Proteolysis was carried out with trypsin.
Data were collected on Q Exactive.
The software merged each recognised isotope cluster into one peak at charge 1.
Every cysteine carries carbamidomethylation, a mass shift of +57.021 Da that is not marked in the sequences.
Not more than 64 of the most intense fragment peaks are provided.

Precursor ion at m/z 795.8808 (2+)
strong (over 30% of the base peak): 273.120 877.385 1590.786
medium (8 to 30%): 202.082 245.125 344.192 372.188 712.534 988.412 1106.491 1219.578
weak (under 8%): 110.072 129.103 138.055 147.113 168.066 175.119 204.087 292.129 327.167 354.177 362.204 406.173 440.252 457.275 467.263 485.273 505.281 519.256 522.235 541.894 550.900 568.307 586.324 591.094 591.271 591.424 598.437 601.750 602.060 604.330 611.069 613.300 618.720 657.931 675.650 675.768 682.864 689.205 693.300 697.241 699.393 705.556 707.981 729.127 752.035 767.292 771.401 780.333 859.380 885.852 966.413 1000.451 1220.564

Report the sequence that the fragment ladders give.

The precursor at m/z 795.8808, charge 2+, has a neutral mass of 1589.747 Da.

y series, read from the C-terminus, beginning at water plus a proton (19.018):
y1 147.113: +128.095 = K
y ion 362.204: +215.091 = a gap that could be N + T, or Q + S
y ion 522.235: +160.031 = C(+57.02)
y ion 693.300: +171.065 = a gap that could be G + N
y ion 780.333: +87.033 = S
y ion 877.385: +97.052 = P
y ion 1106.491: +229.106 = a gap that could be Q + T
y ion 1219.578: +113.087 = L/I
Last y -> MH+ (whole peptide): 371.18 = a gap (residues unknown)

Reading the b ions from the N-terminus, with a proton (1.007) as the start:
b ion 202.082: +201.075 = a gap that could be N + S
b ion 273.120: +71.038 = A
b ion 372.188: +99.068 = V
b ion 485.273: +113.085 = L/I
b ion 586.324: +101.051 = T

Across the two ladders, b 586.324 to the complement of y 877.385: 128.05 = Q

Putting the steps together: <201.075>AVLTQPS<171.065>C<215.091>K. This is not a full sequence. I and L are not distinguished.

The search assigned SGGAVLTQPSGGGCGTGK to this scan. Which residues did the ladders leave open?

The gap of 201.075 is SGG, calculated 201.075.
The gap of 171.065 is GGG, calculated 171.064.
The gap of 215.091 is GTG, calculated 215.091.
Whole peptide: calculated 1589.747 Da, measured 1589.747.

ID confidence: very high, 99%
Fragment annotation: 147.113 = y1, 362.204 = y4, 522.235 = y5, 693.300 = y8, 780.333 = y9, 877.385 = y10, 1106.491 = y12, 1219.578 = y13, 202.082 = b3, 273.120 = b4, 372.188 = b5, 485.273 = b6, 586.324 = b7, 129.103 = y1-18, 344.192 = y4-18, 859.380 = y10-18, 988.412 = y11-17, 354.177 = b5-18, 467.263 = b6-18, 568.307 = b7-18, 245.125 = a4, 457.275 = a6, 327.167 = int(TQP), 440.252 = int(LTQP)